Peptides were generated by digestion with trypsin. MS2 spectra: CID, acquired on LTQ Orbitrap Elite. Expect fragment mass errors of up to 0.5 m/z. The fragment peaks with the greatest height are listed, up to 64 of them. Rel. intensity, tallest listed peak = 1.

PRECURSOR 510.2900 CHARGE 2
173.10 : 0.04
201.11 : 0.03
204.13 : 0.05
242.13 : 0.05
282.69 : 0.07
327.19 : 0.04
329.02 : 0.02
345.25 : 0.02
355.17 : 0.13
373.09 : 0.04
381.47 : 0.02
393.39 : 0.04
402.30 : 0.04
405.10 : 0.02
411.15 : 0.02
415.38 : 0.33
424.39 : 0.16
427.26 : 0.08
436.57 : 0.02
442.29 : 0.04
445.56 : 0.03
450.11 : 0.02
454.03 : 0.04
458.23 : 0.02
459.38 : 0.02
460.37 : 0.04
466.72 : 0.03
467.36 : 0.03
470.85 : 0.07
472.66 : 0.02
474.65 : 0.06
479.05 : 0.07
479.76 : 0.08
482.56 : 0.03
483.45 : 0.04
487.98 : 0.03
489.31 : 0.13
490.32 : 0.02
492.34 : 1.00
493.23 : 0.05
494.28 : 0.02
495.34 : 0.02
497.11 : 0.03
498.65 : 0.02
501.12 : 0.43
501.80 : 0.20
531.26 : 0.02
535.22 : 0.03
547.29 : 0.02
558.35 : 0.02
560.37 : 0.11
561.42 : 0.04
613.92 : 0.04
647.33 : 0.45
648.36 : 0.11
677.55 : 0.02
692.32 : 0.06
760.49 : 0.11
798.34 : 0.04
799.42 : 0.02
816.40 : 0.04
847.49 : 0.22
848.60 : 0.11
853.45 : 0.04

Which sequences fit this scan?
ATSISASVVGK
Confidence: 99%

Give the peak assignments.
y(2) +GK 204.13, y(4) +VV 402.30, y(5) +S 489.31, y(6) +A 560.37, y(7) +S 647.33, y(8) +I 760.49, y(9) +S 847.49, y(9)++ 424.39, b(2) +AT 173.10, b(5) +SIS 460.37, b(6) +A 531.26, b(9) +SVV 816.40, y(9)-H2O++ 415.38, b(3)-H2O 242.13, b(4)-H2O 355.17, b(5)-H2O 442.29, a(4) 345.25, prec-H2O++ 501.12, y(5) isotope 490.32, y(6) isotope 561.42, y(7) isotope 648.36, y(9) isotope 848.60

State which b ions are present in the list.
b2, b5, b6 and b9.

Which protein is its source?
Cell shape-determining protein MreC (mreC, Q18B04), residues 131 to 141.

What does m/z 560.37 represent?
At m/z 560.37 the ion is y(6), which denotes the last 6 residues (ASVVGK), charge 1+.

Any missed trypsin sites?
Missed sites: 0.